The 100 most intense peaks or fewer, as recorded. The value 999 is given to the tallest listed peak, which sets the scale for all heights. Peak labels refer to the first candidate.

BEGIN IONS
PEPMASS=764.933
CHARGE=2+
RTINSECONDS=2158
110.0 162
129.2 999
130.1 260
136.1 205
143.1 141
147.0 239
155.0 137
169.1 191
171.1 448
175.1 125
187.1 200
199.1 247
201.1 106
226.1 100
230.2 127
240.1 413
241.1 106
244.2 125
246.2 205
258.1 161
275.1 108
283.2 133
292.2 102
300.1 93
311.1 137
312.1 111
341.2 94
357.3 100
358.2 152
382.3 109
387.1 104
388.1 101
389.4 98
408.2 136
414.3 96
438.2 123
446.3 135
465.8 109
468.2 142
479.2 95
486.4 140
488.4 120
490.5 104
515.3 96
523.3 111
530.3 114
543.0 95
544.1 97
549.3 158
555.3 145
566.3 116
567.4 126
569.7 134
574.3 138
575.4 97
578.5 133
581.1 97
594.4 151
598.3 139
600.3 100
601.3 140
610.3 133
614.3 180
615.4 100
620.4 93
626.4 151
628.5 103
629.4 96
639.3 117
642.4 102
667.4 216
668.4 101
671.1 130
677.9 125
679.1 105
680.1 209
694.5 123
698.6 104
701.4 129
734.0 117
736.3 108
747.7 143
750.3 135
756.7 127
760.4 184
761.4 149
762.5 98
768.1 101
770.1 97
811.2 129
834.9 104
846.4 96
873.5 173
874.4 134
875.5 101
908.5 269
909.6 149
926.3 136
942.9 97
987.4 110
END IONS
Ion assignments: 129.2 (y1-H2O+) | 143.1 (a2+) | 147.0 (y1+) | 171.1 (b2+) | 246.2 (y2+) | 358.2 (y3-NH3+) | 446.3 (y4+) | 574.3 (y5+) | 639.3 (b6-NH3+) | 760.4 (y7+) | 873.5 (y8+)
Plausible peptides:
  AVKDELLGEKAEVK - 0.99
Elemental formula: C67H117N17O23
Backbone bonds with an ion: 7 of 13
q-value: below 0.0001
Protein's organism: Mus musculus
Neutral mass: 1527.851 Da
Residues the ladder does not order: A1-V2, K3-L6, G8-E9, A11-E12

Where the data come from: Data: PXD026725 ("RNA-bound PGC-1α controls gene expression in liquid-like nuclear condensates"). Sample: Mus musculus. Enzymatic digestion was performed using trypsin. Fragment masses are of low resolution, good to about 0.5 m/z.